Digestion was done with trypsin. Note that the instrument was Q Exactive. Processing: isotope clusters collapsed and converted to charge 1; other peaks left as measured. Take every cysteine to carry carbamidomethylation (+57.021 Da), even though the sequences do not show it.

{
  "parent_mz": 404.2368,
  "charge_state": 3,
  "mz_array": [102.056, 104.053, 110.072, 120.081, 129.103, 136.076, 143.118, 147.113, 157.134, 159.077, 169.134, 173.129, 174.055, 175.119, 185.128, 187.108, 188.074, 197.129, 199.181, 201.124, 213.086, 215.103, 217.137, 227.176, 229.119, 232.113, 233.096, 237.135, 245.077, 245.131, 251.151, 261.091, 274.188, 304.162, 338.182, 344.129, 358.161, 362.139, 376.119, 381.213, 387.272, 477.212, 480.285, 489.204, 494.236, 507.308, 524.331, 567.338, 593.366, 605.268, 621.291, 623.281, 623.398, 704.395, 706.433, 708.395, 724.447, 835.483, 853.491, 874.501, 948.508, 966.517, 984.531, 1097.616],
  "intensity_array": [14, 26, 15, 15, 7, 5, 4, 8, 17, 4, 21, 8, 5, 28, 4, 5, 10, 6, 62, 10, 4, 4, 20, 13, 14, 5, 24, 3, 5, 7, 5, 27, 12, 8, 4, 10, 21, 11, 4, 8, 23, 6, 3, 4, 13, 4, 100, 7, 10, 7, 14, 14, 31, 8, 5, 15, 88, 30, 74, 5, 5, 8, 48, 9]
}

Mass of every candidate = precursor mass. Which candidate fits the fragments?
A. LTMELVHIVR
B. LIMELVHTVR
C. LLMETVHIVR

(C)
Count the b and y ions that match: 6 for A, 7 for B and 10 for C.

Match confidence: 0.99
Ions assigned:
- y4, 524.331
- y6, 724.447
- y7, 853.491
- a2, 199.181
- y8, 984.531
- y5, 623.398
- y7-H2O, 835.483
- y1, 175.119
- internal-ME, 261.091
- imm M, 104.053
- internal-ME-CO, 233.096
- y3, 387.272
- internal-LM-CO, 217.137
- imm H, 110.072
- imm E, 102.056
- b2, 227.176
- y2, 274.188
- internal-MET, 362.139
- internal-TV, 201.124
- internal-MET-H2O, 344.129
- y9, 1097.616
- y8-H2O, 966.517
- internal-TV-CO, 173.129
- internal-LM, 245.131
- y6-H2O, 706.433
- internal-HI, 251.151
- internal-TVH, 338.182
- y4-NH3, 507.308
- internal-VH, 237.135